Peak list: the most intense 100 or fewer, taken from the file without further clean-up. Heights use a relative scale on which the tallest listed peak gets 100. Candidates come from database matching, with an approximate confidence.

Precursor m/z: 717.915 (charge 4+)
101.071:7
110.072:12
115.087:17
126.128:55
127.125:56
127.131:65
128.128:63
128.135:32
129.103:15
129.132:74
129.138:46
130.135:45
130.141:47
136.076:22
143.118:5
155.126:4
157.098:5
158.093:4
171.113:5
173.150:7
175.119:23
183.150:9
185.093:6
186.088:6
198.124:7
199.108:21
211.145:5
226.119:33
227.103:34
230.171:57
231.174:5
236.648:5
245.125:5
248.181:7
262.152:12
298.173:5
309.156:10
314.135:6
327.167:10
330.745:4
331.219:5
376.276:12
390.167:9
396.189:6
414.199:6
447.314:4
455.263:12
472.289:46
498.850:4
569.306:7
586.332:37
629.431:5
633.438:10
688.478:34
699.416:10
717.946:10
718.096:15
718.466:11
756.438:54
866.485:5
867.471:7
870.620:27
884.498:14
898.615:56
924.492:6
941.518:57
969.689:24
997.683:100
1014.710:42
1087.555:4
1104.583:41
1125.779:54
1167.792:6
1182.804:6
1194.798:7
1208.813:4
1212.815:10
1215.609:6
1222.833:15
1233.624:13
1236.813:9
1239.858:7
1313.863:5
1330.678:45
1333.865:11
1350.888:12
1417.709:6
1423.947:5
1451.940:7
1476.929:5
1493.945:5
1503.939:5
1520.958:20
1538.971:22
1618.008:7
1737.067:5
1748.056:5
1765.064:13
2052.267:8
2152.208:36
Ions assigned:
ion	m/z
y1	175.119
y2	262.152
y4	472.289
y4^2	236.648
y5	586.332
y6	699.416
y7	756.438
y8	884.498
y9	941.518
y10	1104.583
y11	1233.624
y12	1330.678
y13	1417.709
b6	1125.779
b7	1222.833
b8	1350.888
b9	1451.940
b10	1538.971
b12	1765.064
y1-NH3	158.093
y2-NH3	245.125
y4-NH3	455.263
y5-NH3	569.306
y8-H2O	866.485
y8-NH3	867.471
y9-NH3	924.492
y10-NH3	1087.555
y11-H2O	1215.609
b8-NH3	1333.865
b10-H2O	1520.958
b11-H2O	1618.008
b16-H2O	2152.208
a9	1423.947
a12	1737.067
GI-CO internal	143.118
SP-CO internal	157.098
GI internal	171.113
PI-CO internal	183.150
SP internal	185.093
GQ internal	186.088
PQ-CO internal	198.124
PE-CO internal	199.108
PI internal	211.145
PQ internal	226.119
PE internal	227.103
PQT-H2O internal	309.156
SPE internal	314.135
PQT internal	327.167
PEY internal	390.167
PQTS internal	414.199
imm. Q	101.071
imm. Y	136.076
whole tag	230.171
reporter	126.128
reporter	127.125
reporter	127.131
reporter	128.128
reporter	128.135
reporter	129.132
reporter	129.138
reporter	130.135
reporter	130.141
whole tag 13C	231.174
Candidates:
1) TK[+229.1629]PIVK[+229.1629]PQTSPEYGQGINPISR - 99%
Theoretical neutral mass: 2867.6275 Da
Share of listed intensity explained: 73%
Backbone bonds with an ion: 15 of 21
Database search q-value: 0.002
From protein: Double-stranded RNA-binding protein Staufen homolog 1 (STAU1, O95793)
Position in protein: 269-290
Neutral mass: 2867.631 Da
Stretches of unproven order: T1-K6, P19-I20

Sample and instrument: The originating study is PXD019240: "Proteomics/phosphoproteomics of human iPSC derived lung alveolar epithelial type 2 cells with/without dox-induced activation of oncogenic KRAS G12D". Species of origin: Homo sapiens. Sample conditions: strain: iPSC line with NKX2-1 GFP and SFTPC tdTomato reporters; material: iPSC-derived alveolar epithelial type 2 cells; genotype: doxycycline-inducible KRAS G12D in AAVS1; extract: whole proteome; tmt mix: doxycycline vs vehicle. Proteins were subjected to digestion with trypsin. The spectra were recorded on Q Exactive HF-X. Fragments with a clear isotope pattern were recalculated as singly charged ions.